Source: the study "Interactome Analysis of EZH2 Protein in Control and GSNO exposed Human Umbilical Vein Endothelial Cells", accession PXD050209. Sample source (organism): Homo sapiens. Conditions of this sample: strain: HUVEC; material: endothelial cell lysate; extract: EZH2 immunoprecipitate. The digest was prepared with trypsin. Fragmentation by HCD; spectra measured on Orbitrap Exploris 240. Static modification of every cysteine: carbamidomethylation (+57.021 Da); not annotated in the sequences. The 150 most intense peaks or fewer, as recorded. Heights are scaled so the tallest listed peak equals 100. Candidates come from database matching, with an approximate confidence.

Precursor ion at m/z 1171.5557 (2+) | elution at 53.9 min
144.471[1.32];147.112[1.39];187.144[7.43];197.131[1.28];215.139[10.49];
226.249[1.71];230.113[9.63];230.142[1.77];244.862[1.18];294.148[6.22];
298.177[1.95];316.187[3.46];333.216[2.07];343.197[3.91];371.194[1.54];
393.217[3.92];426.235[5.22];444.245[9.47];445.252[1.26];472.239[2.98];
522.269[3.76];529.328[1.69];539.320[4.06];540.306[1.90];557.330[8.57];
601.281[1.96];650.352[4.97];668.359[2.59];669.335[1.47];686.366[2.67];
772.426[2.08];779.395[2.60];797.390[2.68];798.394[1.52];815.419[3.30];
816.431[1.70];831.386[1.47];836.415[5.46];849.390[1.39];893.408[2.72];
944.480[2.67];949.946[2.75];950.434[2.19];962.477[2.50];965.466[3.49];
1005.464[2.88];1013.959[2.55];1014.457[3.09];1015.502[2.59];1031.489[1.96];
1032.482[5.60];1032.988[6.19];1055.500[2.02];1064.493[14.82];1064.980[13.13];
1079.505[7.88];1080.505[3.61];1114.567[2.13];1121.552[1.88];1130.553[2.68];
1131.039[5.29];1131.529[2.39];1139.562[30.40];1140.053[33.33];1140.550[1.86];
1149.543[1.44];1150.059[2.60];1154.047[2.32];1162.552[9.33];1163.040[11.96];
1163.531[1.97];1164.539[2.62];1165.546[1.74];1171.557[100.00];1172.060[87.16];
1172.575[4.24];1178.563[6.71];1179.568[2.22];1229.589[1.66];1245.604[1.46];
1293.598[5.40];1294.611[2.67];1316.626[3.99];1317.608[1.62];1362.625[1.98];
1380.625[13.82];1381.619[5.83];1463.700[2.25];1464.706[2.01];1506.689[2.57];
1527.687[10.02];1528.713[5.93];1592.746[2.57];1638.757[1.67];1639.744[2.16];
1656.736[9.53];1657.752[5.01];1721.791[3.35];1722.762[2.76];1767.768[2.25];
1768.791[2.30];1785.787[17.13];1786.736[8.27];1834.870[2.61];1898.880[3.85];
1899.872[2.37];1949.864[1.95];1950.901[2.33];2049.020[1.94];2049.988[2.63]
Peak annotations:
m/z 147.112: y1 +K
m/z 294.148: y2 +M(ox)
m/z 393.217: y3 +V
m/z 522.269: y4 +E
m/z 650.352: y5 +K
m/z 779.395: y6 +E
m/z 836.415: y7 +G
m/z 965.466: y8 +E
m/z 1079.505: y9 +N
m/z 1178.563: y10 +V
m/z 1293.598: y11 +D
m/z 1380.625: y12 +S
m/z 1527.687: y13 +F
m/z 1656.736: y14 +E
m/z 1785.787: y15 +E
m/z 893.408: y15++
m/z 1898.880: y16 +I
m/z 949.946: y16++
m/z 1013.959: y17++ +Q
m/z 1064.493: y18++ +T
m/z 215.139: b2 +TI
m/z 316.187: b3 +T
m/z 444.245: b4 +Q
m/z 557.330: b5 +I
m/z 686.366: b6 +E
m/z 815.419: b7 +E
m/z 962.477: b8 +F
m/z 1164.539: b10 +SD
m/z 1506.689: b13 +VNE
m/z 1949.864: b17
m/z 1015.502: y9-CH4SO
m/z 1114.567: y10-CH4SO
m/z 1316.626: y12-CH4SO
m/z 1362.625: y12-H2O
m/z 1463.700: y13-CH4SO
m/z 1592.746: y14-CH4SO
m/z 1638.757: y14-H2O
m/z 1639.744: y14-NH3
m/z 1721.791: y15-CH4SO
m/z 1767.768: y15-H2O
m/z 1834.870: y16-CH4SO
m/z 1005.464: y17-NH3++
m/z 1055.500: y18-H2O++
m/z 197.131: b2-H2O
m/z 298.177: b3-H2O
m/z 426.235: b4-H2O
m/z 539.320: b5-H2O
m/z 540.306: b5-NH3
m/z 668.359: b6-H2O
m/z 669.335: b6-NH3
m/z 797.390: b7-H2O
m/z 944.480: b8-H2O
m/z 1031.489: b9-H2O
m/z 1032.482: b9-NH3
m/z 1245.604: b11-H2O
m/z 187.144: a2
m/z 1139.562: prec-CH4SO++
m/z 1162.552: prec-H2O++
m/z 1163.040: prec-NH3++
m/z 1171.557: prec++
m/z 230.113: TQ internal
m/z 343.197: ITQ internal
m/z 371.194: QIE internal
m/z 472.239: TQIE internal
m/z 445.252: b4 iso1
m/z 798.394: b7-H2O iso1
m/z 1014.457: y17++ iso1
m/z 1080.505: y9 iso1
m/z 1165.546: b10 iso1
m/z 1172.060: prec++ iso1
m/z 1179.568: y10 iso1
m/z 1294.611: y11 iso1
m/z 1381.619: y12 iso1
m/z 1464.706: y13-CH4SO iso1
m/z 1657.752: y14 iso1
m/z 1899.872: y16 iso1
Candidate peptides:
  TITQIEEFSDVNEGEKEVM(ox)K (99%)
Mods: oxidation on M19; Formula: C99H160N24O39S; Calculated monoisotopic mass: 2341.0995 Da; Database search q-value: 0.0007; Protein match: Polycomb protein SUZ12 (SUZ12, Q15022); Organism: Homo sapiens; Measured neutral mass: 2341.097 Da; Residues whose order the peaks leave open: T1-I2